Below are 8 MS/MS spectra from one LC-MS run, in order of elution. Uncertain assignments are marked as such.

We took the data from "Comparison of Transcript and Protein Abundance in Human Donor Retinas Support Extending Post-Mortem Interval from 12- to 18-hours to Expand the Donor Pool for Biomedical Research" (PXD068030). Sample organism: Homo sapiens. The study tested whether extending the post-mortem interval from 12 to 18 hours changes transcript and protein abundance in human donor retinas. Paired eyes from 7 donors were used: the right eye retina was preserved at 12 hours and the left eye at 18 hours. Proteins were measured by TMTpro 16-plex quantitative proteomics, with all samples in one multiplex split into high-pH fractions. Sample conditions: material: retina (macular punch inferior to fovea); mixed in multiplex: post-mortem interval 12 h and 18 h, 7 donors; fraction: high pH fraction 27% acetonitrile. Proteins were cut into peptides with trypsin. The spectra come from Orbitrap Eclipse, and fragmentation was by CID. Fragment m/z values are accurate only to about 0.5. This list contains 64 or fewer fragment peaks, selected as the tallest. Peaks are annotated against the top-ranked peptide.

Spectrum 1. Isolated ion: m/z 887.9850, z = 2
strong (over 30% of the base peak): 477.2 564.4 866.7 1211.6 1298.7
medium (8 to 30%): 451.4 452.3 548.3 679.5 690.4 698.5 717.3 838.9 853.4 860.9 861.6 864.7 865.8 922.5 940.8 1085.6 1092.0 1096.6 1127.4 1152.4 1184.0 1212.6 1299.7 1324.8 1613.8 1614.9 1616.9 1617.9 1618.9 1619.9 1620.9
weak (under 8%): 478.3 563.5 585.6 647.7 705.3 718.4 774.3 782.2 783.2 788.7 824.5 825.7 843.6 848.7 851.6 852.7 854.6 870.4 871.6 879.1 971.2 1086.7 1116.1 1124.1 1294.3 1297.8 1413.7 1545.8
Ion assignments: 451.4 (y1), 477.2 (b2), 478.3 (b2 M+1), 563.5 (a4), 564.4 (y2), 679.5 (y3), 690.4 (b5), 698.5 (y10-H2O++), 853.4 (b6), 854.6 (b6 M+1), 879.1 (precursor-H2O++), 922.5 (y5), 1085.6 (y6), 1086.7 (y6 M+1), 1096.6 (b8), 1211.6 (b9), 1212.6 (b9 M+1), 1298.7 (y9), 1299.7 (y9 M+1), 1324.8 (b10), 1413.7 (y10)
Peptide: [+304.2071]-GN[+0.9840]GGVYGWDLK[+304.2071]
Estimated confidence: 0.98

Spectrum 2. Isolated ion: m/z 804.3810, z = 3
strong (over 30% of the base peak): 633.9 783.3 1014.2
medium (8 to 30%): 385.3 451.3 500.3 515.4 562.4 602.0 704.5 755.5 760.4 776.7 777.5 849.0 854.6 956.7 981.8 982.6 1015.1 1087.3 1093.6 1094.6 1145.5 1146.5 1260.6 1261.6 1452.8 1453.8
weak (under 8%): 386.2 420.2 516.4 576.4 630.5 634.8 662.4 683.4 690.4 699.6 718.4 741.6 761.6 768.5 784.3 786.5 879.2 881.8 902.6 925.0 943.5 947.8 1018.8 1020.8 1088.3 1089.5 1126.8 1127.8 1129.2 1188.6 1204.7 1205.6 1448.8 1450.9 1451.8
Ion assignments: 385.3 (y3), 386.2 (y3 M+1), 500.3 (y4), 576.4 (b7++), 633.9 (b8++), 662.4 (b9++), 683.4 (b3), 699.6 (y12++), 755.5 (b10++), 768.5 (a4), 902.6 (y8), 943.5 (b5), 956.7 (b14++), 1014.2 (b15++), 1018.8 (y17++), 1145.5 (y10), 1146.5 (y10 M+1), 1260.6 (y11), 1261.6 (y11 M+1)
Peptide: [+304.2071]-AC[+57.0215]FLM[+15.9949]AHN[+0.9840]GWVMGDDPLR
Estimated confidence: 0.98

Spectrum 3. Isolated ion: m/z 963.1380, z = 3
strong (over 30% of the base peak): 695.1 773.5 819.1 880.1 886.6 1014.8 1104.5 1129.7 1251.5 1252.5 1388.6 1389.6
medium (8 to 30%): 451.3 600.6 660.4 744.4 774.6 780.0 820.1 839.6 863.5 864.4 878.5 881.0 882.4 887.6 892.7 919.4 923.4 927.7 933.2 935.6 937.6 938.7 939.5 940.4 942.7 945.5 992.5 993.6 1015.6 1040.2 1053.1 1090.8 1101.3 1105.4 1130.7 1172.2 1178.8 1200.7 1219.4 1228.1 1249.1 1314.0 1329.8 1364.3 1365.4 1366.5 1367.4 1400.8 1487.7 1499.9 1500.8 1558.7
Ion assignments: 660.4 (b3), 695.1 (y10++), 744.4 (y11++), 773.5 (b4), 774.6 (b4 M+1), 780.0 (y12++), 819.1 (b12++), 880.1 (y14++), 886.6 (b5), 887.6 (b5 M+1), 892.7 (b13++), 937.6 (y15++), 940.4 (y7-NH3), 1014.8 (b6), 1015.6 (b6 M+1), 1104.5 (y8), 1105.4 (y8 M+1), 1129.7 (b7), 1130.7 (b7 M+1), 1200.7 (b8), 1228.1 (y20++), 1249.1 (b18++), 1251.5 (y9), 1252.5 (y9 M+1), 1314.0 (b19++), 1329.8 (b9), 1388.6 (y10), 1389.6 (y10 M+1), 1400.8 (b10), 1487.7 (y11), 1499.9 (b11), 1500.8 (b11 M+1), 1558.7 (y12)
Peptide: [+304.2071]-QLNIIQN[+0.9840]AEAVHFFC[+57.0215]NYEESR
Estimated confidence: 0.95

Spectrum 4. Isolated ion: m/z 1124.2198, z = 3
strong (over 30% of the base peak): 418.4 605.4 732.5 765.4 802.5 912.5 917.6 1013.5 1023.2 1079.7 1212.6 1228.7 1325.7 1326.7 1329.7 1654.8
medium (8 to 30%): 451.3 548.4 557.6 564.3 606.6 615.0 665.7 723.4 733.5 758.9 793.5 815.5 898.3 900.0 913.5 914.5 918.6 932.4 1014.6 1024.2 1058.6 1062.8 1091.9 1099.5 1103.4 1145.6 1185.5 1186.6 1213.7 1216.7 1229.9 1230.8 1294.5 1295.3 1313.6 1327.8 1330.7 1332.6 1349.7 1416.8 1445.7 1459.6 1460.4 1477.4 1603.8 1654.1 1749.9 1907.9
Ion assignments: 418.4 (b1), 451.3 (y1), 548.4 (y2), 605.4 (y3), 606.6 (y3 M+1), 723.4 (y10++), 758.9 (y11++), 765.4 (y4), 802.5 (y12++), 815.5 (b5), 912.5 (y5), 1013.5 (y6), 1014.6 (y6 M+1), 1058.6 (b7), 1145.6 (b8), 1216.7 (b9), 1329.7 (b10), 1330.7 (y9), 1416.8 (b11), 1445.7 (y10), 1477.4 (y25++), 1603.8 (y12), 1654.8 (b13), 1749.9 (b14-H2O)
Peptide: [+304.2071]-LPSNVDQSALSC[+47.9847]SLSADGM[+15.9949]LTFC[+57.0215]GPK[+304.2071]
Estimated confidence: 0.85

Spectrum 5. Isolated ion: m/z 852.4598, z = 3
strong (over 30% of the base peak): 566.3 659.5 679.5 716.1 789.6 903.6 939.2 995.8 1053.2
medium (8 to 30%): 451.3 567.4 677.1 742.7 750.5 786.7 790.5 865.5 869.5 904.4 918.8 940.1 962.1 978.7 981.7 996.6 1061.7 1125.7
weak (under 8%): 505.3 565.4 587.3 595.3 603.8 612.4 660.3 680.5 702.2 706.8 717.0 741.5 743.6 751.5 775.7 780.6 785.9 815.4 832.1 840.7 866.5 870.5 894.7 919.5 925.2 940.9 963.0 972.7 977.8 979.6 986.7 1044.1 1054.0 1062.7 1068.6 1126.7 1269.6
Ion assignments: 451.3 (y1), 566.3 (y2), 567.4 (y2 M+1), 612.4 (b3), 659.5 (b9++), 679.5 (y3), 680.5 (y3 M+1), 716.1 (b10++), 741.5 (b4), 750.5 (y4), 751.5 (y4 M+1), 789.6 (b11++), 865.5 (y5), 866.5 (y5 M+1), 903.6 (b13++), 939.2 (b14++), 972.7 (y14++), 978.7 (y6), 979.6 (y6 M+1), 995.8 (b15++), 1044.1 (b16-H2O++), 1053.2 (b16++), 1125.7 (y7), 1126.7 (y7 M+1)
Peptide: [+304.2071]-IGHEN[+0.9840]GEFQIFLDALDK[+304.2071]
Estimated confidence: 0.90

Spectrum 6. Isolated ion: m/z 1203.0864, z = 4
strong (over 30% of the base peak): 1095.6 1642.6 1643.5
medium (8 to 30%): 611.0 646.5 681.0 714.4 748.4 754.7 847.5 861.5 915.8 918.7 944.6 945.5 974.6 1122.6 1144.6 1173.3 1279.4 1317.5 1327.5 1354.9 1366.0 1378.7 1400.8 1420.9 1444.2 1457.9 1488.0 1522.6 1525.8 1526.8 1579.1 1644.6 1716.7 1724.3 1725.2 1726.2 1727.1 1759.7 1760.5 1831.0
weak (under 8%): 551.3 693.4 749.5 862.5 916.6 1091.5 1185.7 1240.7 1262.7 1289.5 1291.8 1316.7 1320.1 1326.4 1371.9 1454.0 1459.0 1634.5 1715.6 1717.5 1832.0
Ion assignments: 551.3 (y4), 611.0 (b8++), 646.5 (b9++), 714.4 (y5), 748.4 (b4), 749.5 (b4 M+1), 861.5 (y6), 862.5 (y6 M+1), 944.6 (b6), 945.5 (b6 M+1), 974.6 (y7), 1091.5 (b7), 1095.6 (y24+++), 1144.6 (y25+++), 1173.3 (y26+++), 1291.8 (b9), 1317.5 (y10), 1378.7 (b10), 1444.2 (y20++), 1525.8 (b11), 1526.8 (b11 M+1), 1642.6 (y24++), 1715.6 (y25++), 1759.7 (y26++)
Peptide: [+304.2071]-LSDQPVM[+15.9949]EASFPNVSSFEWVK[+304.2071]DEEDEDVLFYTFQR selected as M+1
Estimated confidence: 0.70

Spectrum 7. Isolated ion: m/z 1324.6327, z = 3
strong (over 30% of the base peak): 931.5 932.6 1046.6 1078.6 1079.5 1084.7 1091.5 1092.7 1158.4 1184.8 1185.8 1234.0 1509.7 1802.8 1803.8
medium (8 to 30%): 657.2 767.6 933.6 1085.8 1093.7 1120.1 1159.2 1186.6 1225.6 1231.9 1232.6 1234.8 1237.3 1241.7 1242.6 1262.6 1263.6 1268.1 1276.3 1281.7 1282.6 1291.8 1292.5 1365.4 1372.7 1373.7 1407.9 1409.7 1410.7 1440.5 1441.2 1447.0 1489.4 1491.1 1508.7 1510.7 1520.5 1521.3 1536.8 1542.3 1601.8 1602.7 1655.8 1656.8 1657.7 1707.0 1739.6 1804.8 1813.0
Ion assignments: 931.5 (y5), 932.6 (y5 M+1), 1078.6 (y6), 1079.5 (y6 M+1), 1084.7 (y16++), 1091.5 (b7), 1120.1 (b18-H2O++), 1158.4 (y17++), 1231.9 (y18++), 1234.0 (b20-H2O++), 1241.7 (y7), 1242.6 (y7 M+1), 1262.6 (b9), 1263.6 (b9 M+1), 1365.4 (b22++), 1372.7 (y8), 1373.7 (y8 M+1), 1409.7 (b10), 1440.5 (y22++), 1447.0 (b23++), 1508.7 (b11), 1509.7 (b11 M+1), 1520.5 (b24++), 1655.8 (b12), 1656.8 (b12 M+1), 1802.8 (b13), 1803.8 (b13 M+1)
Peptide: [+304.2071]-DEDAENLGNFVM[+15.9949]FPAN[+0.9840]GNIDLMYFPYYGK[+304.2071] selected as M+2
Estimated confidence: 0.75
Not ruled out: [+304.2071]-DEDAENLGNFVM[+15.9949]FPANGN[+0.9840]IDLMYFPYYGK[+304.2071] selected as M+2, probability 0.15

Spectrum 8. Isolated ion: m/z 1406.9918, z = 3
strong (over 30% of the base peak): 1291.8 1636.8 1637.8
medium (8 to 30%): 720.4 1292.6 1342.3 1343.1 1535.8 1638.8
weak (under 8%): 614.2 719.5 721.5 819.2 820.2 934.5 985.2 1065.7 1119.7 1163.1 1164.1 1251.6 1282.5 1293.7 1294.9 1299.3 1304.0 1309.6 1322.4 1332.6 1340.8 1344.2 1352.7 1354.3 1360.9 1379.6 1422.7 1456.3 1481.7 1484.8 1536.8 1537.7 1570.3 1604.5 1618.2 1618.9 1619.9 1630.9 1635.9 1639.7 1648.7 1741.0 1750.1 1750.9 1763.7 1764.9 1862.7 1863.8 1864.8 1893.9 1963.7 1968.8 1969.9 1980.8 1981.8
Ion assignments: 720.4 (y4), 721.5 (y4 M+1), 934.5 (y6), 985.2 (y15++), 1065.7 (y7), 1119.7 (y18++), 1163.1 (y19++), 1282.5 (y21-H2O++), 1291.8 (y21++), 1309.6 (b9), 1342.3 (y22++), 1422.7 (b10), 1535.8 (b11), 1536.8 (b11 M+1), 1618.9 (b12-H2O), 1636.8 (b12), 1637.8 (b12 M+1), 1750.1 (b29++), 1893.9 (b14), 1968.8 (y15), 1969.9 (y15 M+1)
Peptide: [+304.2071]-TNPSMMIDDLLTPC[+57.0215]SPGDPGAMEMTWMDVPGDK[+304.2071] selected as M+1
Estimated confidence: 0.90